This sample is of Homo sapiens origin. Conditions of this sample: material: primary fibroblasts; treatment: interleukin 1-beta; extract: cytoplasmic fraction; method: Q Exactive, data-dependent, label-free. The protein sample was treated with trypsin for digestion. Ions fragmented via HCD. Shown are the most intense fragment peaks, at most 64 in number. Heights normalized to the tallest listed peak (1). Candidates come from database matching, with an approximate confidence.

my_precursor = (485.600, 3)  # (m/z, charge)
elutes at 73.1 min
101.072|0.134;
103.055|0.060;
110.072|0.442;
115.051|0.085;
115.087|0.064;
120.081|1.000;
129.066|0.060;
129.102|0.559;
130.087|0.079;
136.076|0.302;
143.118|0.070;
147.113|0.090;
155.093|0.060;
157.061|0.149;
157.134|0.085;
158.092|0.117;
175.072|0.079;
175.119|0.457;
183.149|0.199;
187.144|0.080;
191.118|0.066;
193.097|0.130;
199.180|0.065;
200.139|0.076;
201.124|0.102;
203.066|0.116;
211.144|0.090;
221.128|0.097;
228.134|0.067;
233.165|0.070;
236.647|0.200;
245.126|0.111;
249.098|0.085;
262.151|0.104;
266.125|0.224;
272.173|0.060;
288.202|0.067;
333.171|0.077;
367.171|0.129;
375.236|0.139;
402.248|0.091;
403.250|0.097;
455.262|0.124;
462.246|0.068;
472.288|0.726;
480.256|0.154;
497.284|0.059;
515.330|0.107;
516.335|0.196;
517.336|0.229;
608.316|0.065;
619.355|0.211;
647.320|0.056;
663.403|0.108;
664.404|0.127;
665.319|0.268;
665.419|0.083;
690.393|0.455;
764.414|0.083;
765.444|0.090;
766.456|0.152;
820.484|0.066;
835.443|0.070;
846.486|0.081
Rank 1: HQTLQGVAFPISR as its M+1 isotope (prob. 90%)
Bonds covered: 11 of 12
Order taken from the database: H1-Q2
What each peak is:
101.072 immonium Q
110.072 immonium H
120.081 immonium F
158.092 y1-NH3
175.119 y1
183.149 PI-CO internal
201.124 IS internal
211.144 PI internal
228.134 y4-NH3++
236.647 y4++
245.126 y2-NH3
249.098 b2-NH3
262.151 y2
266.125 b2
333.171 b6++
367.171 b3
375.236 y3
455.262 y4-NH3
462.246 b4-H2O
472.288 y4
480.256 b4
608.316 b5
619.355 y5
647.320 b6-H2O
690.393 y6
835.443 b8
846.486 y8